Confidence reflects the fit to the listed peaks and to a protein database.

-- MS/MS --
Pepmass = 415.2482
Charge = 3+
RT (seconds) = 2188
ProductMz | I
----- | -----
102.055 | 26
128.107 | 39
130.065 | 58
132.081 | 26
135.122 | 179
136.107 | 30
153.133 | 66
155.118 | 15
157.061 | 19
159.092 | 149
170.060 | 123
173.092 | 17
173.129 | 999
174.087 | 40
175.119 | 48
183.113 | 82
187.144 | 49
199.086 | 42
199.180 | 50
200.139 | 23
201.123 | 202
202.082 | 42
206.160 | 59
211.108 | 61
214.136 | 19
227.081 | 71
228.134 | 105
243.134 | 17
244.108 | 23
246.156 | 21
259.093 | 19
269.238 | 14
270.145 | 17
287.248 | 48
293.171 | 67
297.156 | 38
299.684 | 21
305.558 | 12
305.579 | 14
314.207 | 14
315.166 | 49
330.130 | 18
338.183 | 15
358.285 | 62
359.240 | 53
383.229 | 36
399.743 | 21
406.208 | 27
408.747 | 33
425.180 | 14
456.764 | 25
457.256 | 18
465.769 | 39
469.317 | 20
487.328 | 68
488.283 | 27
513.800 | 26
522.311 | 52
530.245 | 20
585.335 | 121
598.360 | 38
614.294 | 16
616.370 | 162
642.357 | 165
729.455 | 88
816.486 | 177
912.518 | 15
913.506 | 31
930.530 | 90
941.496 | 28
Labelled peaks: 102.055 = immonium E, 135.122 = y1-H2O, 136.107 = y1-NH3, 153.133 = y1, 173.129 = a2, 174.087 = int NS-CO, 183.113 = b2-H2O, 200.139 = int LN-CO, 201.123 = b2, 202.082 = int NS, 206.160 = int AK[Label:13C(6)], 228.134 = int LN, 243.134 = int LE, 259.093 = int EE, 269.238 = y2-H2O, 287.248 = y2, 297.156 = int LNS-H2O, 299.684 = y5-H2O²⁺, 314.207 = b3, 315.166 = int LNS, 330.130 = int EEA, 358.285 = y3, 399.743 = y7-H2O²⁺, 408.747 = y7²⁺, 456.764 = y8-H2O²⁺, 457.256 = y8-NH3²⁺, 465.769 = y8²⁺, 469.317 = y4-H2O, 487.328 = y4, 513.800 = y9-NH3²⁺, 522.311 = y9²⁺, 598.360 = y5-H2O, 616.370 = y5, 729.455 = y6, 816.486 = y7, 912.518 = y8-H2O, 913.506 = y8-NH3, 930.530 = y8
Candidate: SLLNSLEEAK[Label:13C(6)]K[Label:13C(6)], confident
Modifications: a heavy SILAC label on K10 and a heavy SILAC label on K11; Precursor error: +0.4 ppm; Share of listed intensity explained: 68%; Backbone bonds with an ion: 9 of 10; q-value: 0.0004; Species: Mus musculus

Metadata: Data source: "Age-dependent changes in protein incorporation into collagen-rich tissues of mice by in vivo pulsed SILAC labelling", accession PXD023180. The sample originates from Mus musculus. The sample: treatment: pulsed SILAC heavy lysine diet. Cleaved with trypsin. Peptides were fragmented with HCD.